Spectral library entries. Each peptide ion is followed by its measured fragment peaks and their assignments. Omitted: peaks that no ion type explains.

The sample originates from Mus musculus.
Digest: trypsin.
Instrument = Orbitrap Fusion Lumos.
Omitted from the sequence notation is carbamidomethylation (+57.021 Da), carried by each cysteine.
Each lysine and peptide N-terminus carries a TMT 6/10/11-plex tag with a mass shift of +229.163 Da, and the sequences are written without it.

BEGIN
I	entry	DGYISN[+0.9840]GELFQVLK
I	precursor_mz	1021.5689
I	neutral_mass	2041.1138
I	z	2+
MZ: 1454.697 | int: 110 | id: b11; MZ: 1426.709 | int: 53 | id: a11; MZ: 1326.644 | int: 103 | id: b10; MZ: 1298.643 | int: 88 | id: a10; MZ: 1277.733 | int: 61 | id: y9;
MZ: 1179.573 | int: 158 | id: b9; MZ: 1162.703 | int: 182 | id: y8; MZ: 1151.580 | int: 49 | id: a9; MZ: 1066.488 | int: 340 | id: b8; MZ: 1038.496 | int: 68 | id: a8;
MZ: 976.636 | int: 64 | id: y6; MZ: 937.445 | int: 116 | id: b7; MZ: 880.425 | int: 684 | id: b6; MZ: 863.554 | int: 114 | id: y5; MZ: 862.415 | int: 100 | id: b6-H2O;
MZ: 765.399 | int: 274 | id: b5; MZ: 747.388 | int: 50 | id: b5-H2O; MZ: 737.404 | int: 71 | id: a5; MZ: 716.487 | int: 129 | id: y4; MZ: 699.460 | int: 44 | id: y4-NH3;
MZ: 678.366 | int: 428 | id: b4; MZ: 650.372 | int: 200 | id: a4; MZ: 588.429 | int: 220 | id: y3; MZ: 565.282 | int: 843 | id: b3; MZ: 537.287 | int: 731 | id: a3;
MZ: 489.360 | int: 454 | id: y2; MZ: 402.219 | int: 383 | id: b2; MZ: 389.218 | int: 56 | id: int. LFQ; MZ: 376.276 | int: 700 | id: y1; MZ: 375.202 | int: 36 | id: int. FQV;
MZ: 374.224 | int: 95 | id: a2; MZ: 345.198 | int: 418 | id: b1; MZ: 302.099 | int: 67 | id: int. N[+0.9840]GE; MZ: 300.156 | int: 64 | id: int. GEL; MZ: 276.135 | int: 122 | id: int. FQ;
MZ: 230.170 | int: 1000 | id: whole tag; MZ: 136.076 | int: 71 | id: immonium Y; MZ: 120.081 | int: 228 | id: immonium F
END
Confidence: very strong, 99%

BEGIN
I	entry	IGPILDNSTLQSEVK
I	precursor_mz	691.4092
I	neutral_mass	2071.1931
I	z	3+
MZ: 1140.647 | int: 85 | id: b9; MZ: 1122.637 | int: 150 | id: b9-H2O; MZ: 1112.652 | int: 43 | id: a9; MZ: 1039.600 | int: 76 | id: b8; MZ: 1021.589 | int: 80 | id: b8-H2O;
MZ: 1011.605 | int: 47 | id: a8; MZ: 952.568 | int: 173 | id: b7; MZ: 932.563 | int: 82 | id: y6; MZ: 838.525 | int: 553 | id: b6; MZ: 819.479 | int: 197 | id: y5;
MZ: 802.454 | int: 166 | id: y5-NH3; MZ: 801.468 | int: 86 | id: y5-H2O; MZ: 723.498 | int: 414 | id: b5; MZ: 695.503 | int: 89 | id: a5; MZ: 673.409 | int: 48 | id: y4-H2O;
MZ: 610.414 | int: 1000 | id: b4; MZ: 604.388 | int: 265 | id: y3; MZ: 586.377 | int: 73 | id: y3-H2O; MZ: 582.419 | int: 349 | id: a4; MZ: 497.330 | int: 63 | id: b3;
MZ: 475.345 | int: 571 | id: y2; MZ: 401.238 | int: 43 | id: y5-H2O++; MZ: 400.277 | int: 341 | id: b2; MZ: 376.277 | int: 799 | id: y1; MZ: 343.255 | int: 233 | id: b1;
MZ: 343.162 | int: 43 | id: int. LDN; MZ: 315.260 | int: 113 | id: a1; MZ: 268.166 | int: 26 | id: int. GPI; MZ: 242.150 | int: 55 | id: int. LQ; MZ: 230.171 | int: 508 | id: whole tag;
MZ: 230.078 | int: 80 | id: int. DN; MZ: 229.119 | int: 117 | id: int. LD; MZ: 216.098 | int: 29 | id: int. QS; MZ: 215.140 | int: 28 | id: int. TL; MZ: 202.083 | int: 42 | id: int. NS;
MZ: 198.088 | int: 48 | id: int. QS-H2O; MZ: 189.087 | int: 27 | id: int. ST; MZ: 187.145 | int: 93 | id: int. TL-CO; MZ: 184.072 | int: 43 | id: int. NS-H2O; MZ: 171.077 | int: 72 | id: int. ST-H2O
END
Confidence: very strong, 99%

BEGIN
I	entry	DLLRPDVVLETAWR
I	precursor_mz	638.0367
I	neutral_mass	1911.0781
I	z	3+
MZ: 1185.628 | int: 381 | id: y10; MZ: 1088.575 | int: 73 | id: y9; MZ: 1021.591 | int: 74 | id: b7-NH3; MZ: 973.549 | int: 469 | id: y8; MZ: 939.548 | int: 54 | id: b6;
MZ: 922.522 | int: 279 | id: b6-NH3; MZ: 874.480 | int: 262 | id: y7; MZ: 784.453 | int: 243 | id: y13++; MZ: 776.456 | int: 61 | id: b12++; MZ: 775.412 | int: 349 | id: y6;
MZ: 767.448 | int: 59 | id: b12-H2O++; MZ: 740.935 | int: 182 | id: b11++; MZ: 731.929 | int: 235 | id: b11-H2O++; MZ: 710.442 | int: 371 | id: b4-NH3; MZ: 690.410 | int: 410 | id: b10++;
MZ: 662.328 | int: 187 | id: y5; MZ: 625.889 | int: 217 | id: b9++; MZ: 571.367 | int: 237 | id: b3; MZ: 569.347 | int: 210 | id: b8++; MZ: 543.372 | int: 46 | id: a3;
MZ: 533.285 | int: 296 | id: y4; MZ: 519.813 | int: 130 | id: b7++; MZ: 470.278 | int: 1000 | id: b6++; MZ: 458.283 | int: 370 | id: b2; MZ: 432.237 | int: 67 | id: y3;
MZ: 430.288 | int: 86 | id: a2; MZ: 415.210 | int: 45 | id: y3-NH3; MZ: 364.238 | int: 199 | id: b4++; MZ: 361.199 | int: 68 | id: y2; MZ: 345.198 | int: 306 | id: b1;
MZ: 344.173 | int: 215 | id: y2-NH3; MZ: 312.156 | int: 110 | id: int. PDV; MZ: 258.124 | int: 52 | id: int. AW; MZ: 243.135 | int: 50 | id: int. LE; MZ: 230.171 | int: 147 | id: whole tag;
MZ: 213.088 | int: 239 | id: int. PD; MZ: 185.093 | int: 49 | id: int. PD-CO; MZ: 175.119 | int: 545 | id: y1; MZ: 159.092 | int: 612 | id: immonium W; MZ: 158.093 | int: 125 | id: y1-NH3
END
Confidence: very strong, 99%

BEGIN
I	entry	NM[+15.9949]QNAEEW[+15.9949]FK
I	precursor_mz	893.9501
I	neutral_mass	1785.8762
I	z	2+
MZ: 1279.623 | int: 44 | id: y8-NH3; MZ: 1200.550 | int: 66 | id: b8-CH4SO; MZ: 1168.584 | int: 53 | id: y7; MZ: 1054.538 | int: 45 | id: y6; MZ: 998.477 | int: 172 | id: b7-CH4SO;
MZ: 983.505 | int: 58 | id: y5; MZ: 965.495 | int: 29 | id: y5-H2O; MZ: 933.435 | int: 27 | id: b6; MZ: 869.433 | int: 253 | id: b6-CH4SO; MZ: 861.948 | int: 126 | id: p-CH4SO++;
MZ: 854.462 | int: 104 | id: y4; MZ: 836.454 | int: 33 | id: y4-H2O; MZ: 804.387 | int: 27 | id: b5; MZ: 740.391 | int: 148 | id: b5-CH4SO; MZ: 725.421 | int: 92 | id: y3;
MZ: 707.410 | int: 513 | id: y3-H2O; MZ: 669.354 | int: 185 | id: b4-CH4SO; MZ: 555.310 | int: 155 | id: b3-CH4SO; MZ: 523.345 | int: 188 | id: y2; MZ: 491.251 | int: 38 | id: b2;
MZ: 427.251 | int: 158 | id: b2-CH4SO; MZ: 376.277 | int: 337 | id: y1; MZ: 344.214 | int: 400 | id: b1; MZ: 316.219 | int: 306 | id: a1; MZ: 230.171 | int: 1000 | id: whole tag;
MZ: 120.081 | int: 33 | id: immonium F
END
Confidence: strong, 90%

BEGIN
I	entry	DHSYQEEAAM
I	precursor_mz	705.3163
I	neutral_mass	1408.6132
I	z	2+
MZ: 1118.490 | int: 113 | id: b7; MZ: 989.453 | int: 110 | id: b6; MZ: 961.459 | int: 102 | id: a6; MZ: 860.411 | int: 344 | id: b5; MZ: 832.418 | int: 119 | id: a5;
MZ: 732.352 | int: 889 | id: b4; MZ: 714.340 | int: 241 | id: b4-H2O; MZ: 569.288 | int: 796 | id: b3; MZ: 559.753 | int: 257 | id: b7++; MZ: 551.277 | int: 452 | id: b3-H2O;
MZ: 541.293 | int: 175 | id: a3; MZ: 495.230 | int: 691 | id: b6++; MZ: 486.224 | int: 115 | id: b6-H2O++; MZ: 482.256 | int: 764 | id: b2; MZ: 454.261 | int: 180 | id: a2;
MZ: 430.709 | int: 1000 | id: b5++; MZ: 345.197 | int: 583 | id: b1; MZ: 292.129 | int: 139 | id: y3; MZ: 258.109 | int: 242 | id: int. QE; MZ: 240.098 | int: 104 | id: int. QE-H2O;
MZ: 230.170 | int: 773 | id: whole tag; MZ: 221.095 | int: 128 | id: y2; MZ: 150.058 | int: 509 | id: y1; MZ: 136.076 | int: 740 | id: immonium Y
END
Confidence: very strong, 99%